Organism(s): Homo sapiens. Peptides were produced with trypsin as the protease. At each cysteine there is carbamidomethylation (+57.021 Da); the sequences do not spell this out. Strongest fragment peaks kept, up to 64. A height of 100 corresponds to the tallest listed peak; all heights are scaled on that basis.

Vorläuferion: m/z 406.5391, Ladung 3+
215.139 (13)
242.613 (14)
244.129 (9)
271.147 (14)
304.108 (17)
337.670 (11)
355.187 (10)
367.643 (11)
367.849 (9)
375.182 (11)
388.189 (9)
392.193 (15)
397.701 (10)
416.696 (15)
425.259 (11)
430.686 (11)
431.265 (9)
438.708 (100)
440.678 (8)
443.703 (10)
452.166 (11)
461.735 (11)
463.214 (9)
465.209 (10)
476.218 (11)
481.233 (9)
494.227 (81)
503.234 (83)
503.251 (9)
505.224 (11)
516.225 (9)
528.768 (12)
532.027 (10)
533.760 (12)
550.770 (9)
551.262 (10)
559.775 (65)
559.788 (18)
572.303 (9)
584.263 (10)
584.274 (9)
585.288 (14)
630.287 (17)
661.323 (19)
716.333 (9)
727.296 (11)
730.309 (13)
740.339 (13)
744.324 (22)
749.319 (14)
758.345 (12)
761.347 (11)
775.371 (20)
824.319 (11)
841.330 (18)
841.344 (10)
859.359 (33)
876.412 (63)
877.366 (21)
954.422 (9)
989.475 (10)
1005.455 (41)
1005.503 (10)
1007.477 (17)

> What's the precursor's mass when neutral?
1216.595 Da; that is (m/z − 1.00728) times 3.

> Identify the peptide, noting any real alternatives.
1. VIETNRENDK (99%)

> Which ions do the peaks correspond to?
{"y2-18": 244.129, "y6^2": 388.189, "y7^2": 438.708, "y8-18^2": 494.227, "y8^2": 503.234, "y4": 505.224, "y9-18^2": 550.770, "y9-17^2": 551.262, "y9^2": 559.775, "y5": 661.323, "y6-17": 758.345, "y6": 775.371, "y7": 876.412, "y8": 1005.455}

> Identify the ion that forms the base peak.
At m/z 438.708: y7^2, corresponding to the last 7 residues (TNRENDK), charge 2+.

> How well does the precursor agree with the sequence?
The mass error is -7.6 ppm, as the calculated m/z is 406.5422.

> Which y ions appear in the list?
y4, y5, y6, y7, y8 and y9.

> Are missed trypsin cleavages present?
Missed sites: 1, after R6.